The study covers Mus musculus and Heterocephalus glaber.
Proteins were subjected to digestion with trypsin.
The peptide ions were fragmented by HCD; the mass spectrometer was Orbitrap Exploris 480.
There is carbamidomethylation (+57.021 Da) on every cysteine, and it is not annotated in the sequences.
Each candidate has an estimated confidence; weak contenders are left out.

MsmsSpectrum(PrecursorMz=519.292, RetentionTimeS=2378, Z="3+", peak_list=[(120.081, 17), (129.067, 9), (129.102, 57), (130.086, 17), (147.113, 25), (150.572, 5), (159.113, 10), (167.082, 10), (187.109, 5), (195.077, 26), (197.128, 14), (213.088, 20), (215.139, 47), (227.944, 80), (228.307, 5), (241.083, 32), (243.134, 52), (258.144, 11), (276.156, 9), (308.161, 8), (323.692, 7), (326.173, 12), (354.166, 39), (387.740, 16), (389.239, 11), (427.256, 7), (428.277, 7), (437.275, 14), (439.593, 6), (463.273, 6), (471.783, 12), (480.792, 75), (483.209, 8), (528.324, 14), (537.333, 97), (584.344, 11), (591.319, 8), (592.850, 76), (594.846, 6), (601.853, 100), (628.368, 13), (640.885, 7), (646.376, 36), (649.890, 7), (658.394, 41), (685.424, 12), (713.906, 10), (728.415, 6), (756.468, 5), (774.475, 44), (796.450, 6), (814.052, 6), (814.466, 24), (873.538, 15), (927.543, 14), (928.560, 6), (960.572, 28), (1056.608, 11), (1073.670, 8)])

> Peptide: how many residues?
A total of 13 residues.

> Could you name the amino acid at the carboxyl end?
K, that is, lysine.

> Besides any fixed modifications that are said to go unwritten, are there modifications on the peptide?
Yes, the peptide carries cyclisation to pyroglutamate on the N-terminus.

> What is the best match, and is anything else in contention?
1) [Gln->pyro-Glu]-QELELSVKKELEK | 99%

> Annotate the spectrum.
[(147.113, "y1"), (276.156, "y2"), (389.239, "y3"), (646.376, "y5"), (323.692, "y5^2"), (774.475, "y6"), (387.740, "y6^2"), (873.538, "y7"), (437.275, "y7^2"), (960.572, "y8"), (480.792, "y8^2"), (1073.670, "y9"), (537.333, "y9^2"), (601.853, "y10^2"), (658.394, "y11^2"), (241.083, "b2"), (354.166, "b3"), (483.209, "b4"), (129.102, "y1-H2O"), (130.086, "y1-NH3"), (258.144, "y2-H2O"), (628.368, "y5-H2O"), (756.468, "y6-H2O"), (471.783, "y8-H2O^2"), (528.324, "y9-H2O^2"), (592.850, "y10-H2O^2"), (649.890, "y11-NH3^2"), (713.906, "y12-H2O^2"), (213.088, "a2"), (326.173, "a3"), (159.113, "int. SV-CO"), (187.109, "int. SV"), (215.139, "int. EL-CO"), (243.134, "int. EL")]